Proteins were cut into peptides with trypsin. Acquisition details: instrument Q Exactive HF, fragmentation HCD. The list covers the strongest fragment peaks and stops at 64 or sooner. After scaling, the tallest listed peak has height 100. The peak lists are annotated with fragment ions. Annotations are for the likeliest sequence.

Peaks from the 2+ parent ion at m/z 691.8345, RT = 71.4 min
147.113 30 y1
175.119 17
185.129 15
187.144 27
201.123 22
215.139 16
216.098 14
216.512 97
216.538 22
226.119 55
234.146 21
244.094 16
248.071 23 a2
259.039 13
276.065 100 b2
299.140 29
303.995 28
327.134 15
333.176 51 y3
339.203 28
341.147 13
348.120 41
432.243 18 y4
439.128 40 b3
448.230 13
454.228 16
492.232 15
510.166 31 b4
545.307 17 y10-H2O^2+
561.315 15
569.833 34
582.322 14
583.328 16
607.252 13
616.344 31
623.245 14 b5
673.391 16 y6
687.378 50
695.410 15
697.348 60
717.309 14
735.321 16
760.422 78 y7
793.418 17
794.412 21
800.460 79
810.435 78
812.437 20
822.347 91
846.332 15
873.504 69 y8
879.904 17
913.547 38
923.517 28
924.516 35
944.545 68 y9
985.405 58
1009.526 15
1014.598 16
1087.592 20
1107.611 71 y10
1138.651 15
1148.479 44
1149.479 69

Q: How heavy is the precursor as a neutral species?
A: 1381.654 Da = 2 × (m/z − 1.00728).

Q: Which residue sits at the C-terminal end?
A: K (lysine).

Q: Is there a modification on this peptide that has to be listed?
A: Yes. Present: carbamidomethylation on C2.

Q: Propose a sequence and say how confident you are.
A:
- DC(+57.02)YALSQLVGEK 99%